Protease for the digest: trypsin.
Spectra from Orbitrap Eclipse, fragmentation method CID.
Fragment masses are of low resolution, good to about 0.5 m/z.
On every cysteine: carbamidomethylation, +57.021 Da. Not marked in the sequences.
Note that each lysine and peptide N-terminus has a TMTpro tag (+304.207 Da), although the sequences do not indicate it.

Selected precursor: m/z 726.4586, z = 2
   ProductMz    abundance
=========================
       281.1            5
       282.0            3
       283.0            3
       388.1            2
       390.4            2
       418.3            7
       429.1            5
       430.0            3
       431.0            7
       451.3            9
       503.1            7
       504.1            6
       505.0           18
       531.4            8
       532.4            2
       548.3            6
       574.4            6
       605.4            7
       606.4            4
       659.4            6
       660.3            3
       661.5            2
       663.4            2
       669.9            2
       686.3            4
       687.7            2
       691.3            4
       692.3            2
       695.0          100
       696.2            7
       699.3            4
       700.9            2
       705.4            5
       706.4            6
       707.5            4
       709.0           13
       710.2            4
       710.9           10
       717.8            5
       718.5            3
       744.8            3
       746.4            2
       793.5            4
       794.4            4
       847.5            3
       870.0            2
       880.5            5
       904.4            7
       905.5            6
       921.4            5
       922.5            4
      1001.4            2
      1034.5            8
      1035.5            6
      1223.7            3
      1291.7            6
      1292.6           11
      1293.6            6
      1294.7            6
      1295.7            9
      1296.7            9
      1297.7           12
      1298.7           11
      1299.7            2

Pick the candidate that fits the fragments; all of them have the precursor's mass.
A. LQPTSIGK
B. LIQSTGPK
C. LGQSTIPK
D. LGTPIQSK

B, which is LIQSTGPK.

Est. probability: 99%
Identified fragments:
ion	m/z
y1	451.3
y2	548.3
y3	605.4
y4	706.4
y5	793.5
y6	921.4
y7	1034.5
b1	418.3
b2	531.4
b3	659.4
b4	746.4
b5	847.5
a1	390.4
b2 M+1	532.4
b3 M+1	660.3
y6 M+1	922.5
y7 M+1	1035.5